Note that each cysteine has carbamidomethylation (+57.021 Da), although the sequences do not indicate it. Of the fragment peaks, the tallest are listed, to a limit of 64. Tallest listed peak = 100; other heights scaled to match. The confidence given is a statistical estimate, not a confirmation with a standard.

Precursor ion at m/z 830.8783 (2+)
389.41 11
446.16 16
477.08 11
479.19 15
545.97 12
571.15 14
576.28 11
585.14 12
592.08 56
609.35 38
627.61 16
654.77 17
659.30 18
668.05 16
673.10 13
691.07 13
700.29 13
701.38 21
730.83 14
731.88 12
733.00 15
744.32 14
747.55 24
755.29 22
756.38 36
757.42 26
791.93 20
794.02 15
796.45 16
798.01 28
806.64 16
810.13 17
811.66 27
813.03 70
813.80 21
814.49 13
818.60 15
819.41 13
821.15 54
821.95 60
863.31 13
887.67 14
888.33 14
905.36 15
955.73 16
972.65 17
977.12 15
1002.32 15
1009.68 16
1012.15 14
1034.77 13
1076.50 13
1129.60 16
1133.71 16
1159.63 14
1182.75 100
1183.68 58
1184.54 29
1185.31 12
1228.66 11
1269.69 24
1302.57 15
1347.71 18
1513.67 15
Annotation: 446.16 = y4, 479.19 = b4, 576.28 = b5, 592.08 = y10^2+, 609.35 = y5, 691.07 = b6 or y12-H2O^2+, 756.38 = y6, 821.95 = parent-H2O^2+, 905.36 = b8, 1182.75 = y10, 1183.68 = y10 13C, 1269.69 = y11, 1302.57 = b11, 1513.67 = y13
Sequence: FDESPDTIFYSSPR
Confidence: confident, 99%
Molecular formula: C75H105N17O26
Mass error: +0.2 ppm
Share of listed intensity explained: 35%
Backbone bonds with an ion: 8 of 13
Protein match: Methyltransferase type 11 domain-containing protein (KP509_26G068200, A0A8T2RNP2)
Location: 97-110

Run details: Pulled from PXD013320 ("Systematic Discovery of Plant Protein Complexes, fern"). Biological source: Ceratopteris richardii. Sample conditions: run type: fraction series; material: frond extract; extract: native extract, size exclusion chromatography. Proteins were cut into peptides with trypsin. Instrument: Orbitrap Fusion. Expect fragment mass errors of up to 0.5 m/z.